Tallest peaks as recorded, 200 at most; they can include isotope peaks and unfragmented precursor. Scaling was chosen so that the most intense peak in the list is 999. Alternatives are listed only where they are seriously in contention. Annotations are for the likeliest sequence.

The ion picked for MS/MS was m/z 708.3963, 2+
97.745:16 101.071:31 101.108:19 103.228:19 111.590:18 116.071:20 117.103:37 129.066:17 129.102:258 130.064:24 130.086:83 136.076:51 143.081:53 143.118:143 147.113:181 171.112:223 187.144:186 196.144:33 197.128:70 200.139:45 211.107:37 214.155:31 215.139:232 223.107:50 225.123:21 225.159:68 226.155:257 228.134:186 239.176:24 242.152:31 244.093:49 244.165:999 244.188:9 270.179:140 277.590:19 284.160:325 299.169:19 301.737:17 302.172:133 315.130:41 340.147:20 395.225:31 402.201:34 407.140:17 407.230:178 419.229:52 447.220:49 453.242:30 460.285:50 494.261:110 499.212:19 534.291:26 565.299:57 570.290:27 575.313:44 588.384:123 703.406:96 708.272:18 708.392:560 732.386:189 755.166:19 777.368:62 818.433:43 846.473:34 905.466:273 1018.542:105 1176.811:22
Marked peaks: imm. Q 101.071, imm. K 101.108, y1-H2O 129.102, y1-NH3 130.086, a2 143.118, y1 147.113, b2 171.112, b3 270.179, y8++ 453.242, y10-NH3++ 565.299, y5 588.384, y6 703.406, p++ 708.392, y7 818.433, y8 905.466, y9 1018.542
Assignment: GLVQISDDATLRK, 0.99
PTMs: none
Chemical formula: C60H106N18O21
Calculated monoisotopic mass: 1414.7780 Da
Mass error: +0.0 ppm
Bonds covered: 8 of 12
Protein match: Aspartyl/glutamyl-tRNA(Asn/Gln) amidotransferase subunit B (gatB, A0A0B6AYD2)
Location: 409-421
Species: Priestia megaterium
Stretches of unproven order: G1-L2, A9-R12

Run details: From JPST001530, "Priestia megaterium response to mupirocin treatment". Material from Priestia megaterium NBRC 15308 = ATCC 14581 was analysed. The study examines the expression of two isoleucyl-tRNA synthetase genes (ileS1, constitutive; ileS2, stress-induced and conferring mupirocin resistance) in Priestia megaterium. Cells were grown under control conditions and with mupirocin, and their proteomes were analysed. Sample conditions: strain: NBRC 15308 (ATCC 14581). Enzymatic digestion was performed using trypsin. MS/MS acquired on Q Exactive.